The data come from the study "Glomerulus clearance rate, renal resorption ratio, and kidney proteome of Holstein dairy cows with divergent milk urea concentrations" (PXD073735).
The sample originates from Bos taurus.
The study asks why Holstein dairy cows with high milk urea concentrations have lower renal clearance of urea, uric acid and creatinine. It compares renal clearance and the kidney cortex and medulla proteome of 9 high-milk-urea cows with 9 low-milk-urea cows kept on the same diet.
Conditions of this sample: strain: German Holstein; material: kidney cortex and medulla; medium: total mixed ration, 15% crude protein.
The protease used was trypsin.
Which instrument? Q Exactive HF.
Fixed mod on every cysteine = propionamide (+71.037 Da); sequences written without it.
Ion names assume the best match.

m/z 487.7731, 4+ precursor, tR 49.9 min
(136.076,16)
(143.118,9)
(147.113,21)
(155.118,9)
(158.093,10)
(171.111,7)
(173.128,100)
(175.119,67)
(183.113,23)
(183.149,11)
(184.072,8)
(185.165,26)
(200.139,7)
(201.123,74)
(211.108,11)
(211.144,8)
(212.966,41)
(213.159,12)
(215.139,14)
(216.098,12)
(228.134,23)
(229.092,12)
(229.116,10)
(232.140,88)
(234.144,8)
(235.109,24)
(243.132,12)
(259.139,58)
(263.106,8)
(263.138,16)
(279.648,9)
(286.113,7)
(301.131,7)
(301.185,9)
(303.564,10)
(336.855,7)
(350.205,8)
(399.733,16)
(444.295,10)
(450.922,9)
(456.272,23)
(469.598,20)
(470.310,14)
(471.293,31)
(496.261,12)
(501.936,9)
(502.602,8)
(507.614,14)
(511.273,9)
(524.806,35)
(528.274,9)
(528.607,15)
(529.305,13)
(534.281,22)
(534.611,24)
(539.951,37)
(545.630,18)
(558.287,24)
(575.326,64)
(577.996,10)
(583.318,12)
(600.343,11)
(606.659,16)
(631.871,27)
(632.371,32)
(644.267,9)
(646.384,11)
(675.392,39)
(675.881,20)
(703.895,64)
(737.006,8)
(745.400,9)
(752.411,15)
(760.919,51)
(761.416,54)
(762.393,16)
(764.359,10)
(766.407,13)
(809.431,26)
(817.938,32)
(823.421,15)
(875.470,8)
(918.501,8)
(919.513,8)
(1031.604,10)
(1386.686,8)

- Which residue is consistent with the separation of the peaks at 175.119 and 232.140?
  Subtraction gives 57.021, which matches the residue mass of glycine (G) (57.021).

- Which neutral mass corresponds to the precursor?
  Taking the proton mass 1.00728 off the m/z and then multiplying by 4 gives 1947.063 Da.

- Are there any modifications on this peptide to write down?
  None to report.

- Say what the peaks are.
  175.119 y1, 232.140 y2, 399.733 y7++, 456.272 y8++, 524.806 y9++, 575.326 y10++, 631.871 y11++, 675.392 y12++, 703.895 y13++, 469.598 y13+++, 760.919 y14++, 507.614 y14+++, 817.938 y15++, 545.630 y15+++, 583.318 y16+++, 201.123 b2, 158.093 y1-NH3, 752.411 y14-NH3++, 809.431 y15-NH3++, 183.113 b2-H2O, 173.128 a2, 185.165 internal LV-CO, 200.139 internal LN-CO, 213.159 internal LV, 215.139 internal IT, 228.134 internal LN, 229.092 internal NN, 286.113 internal NNG, 632.371 y11++ M+1, 761.416 y14++ M+1

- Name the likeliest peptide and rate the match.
  LSLNNGSITHLVVRPDGR, probability 0.99

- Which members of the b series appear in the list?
  b2.

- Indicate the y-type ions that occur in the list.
  y1, y2, y7, y8, y9, y10, y11, y12, y13, y14, y15 and y16.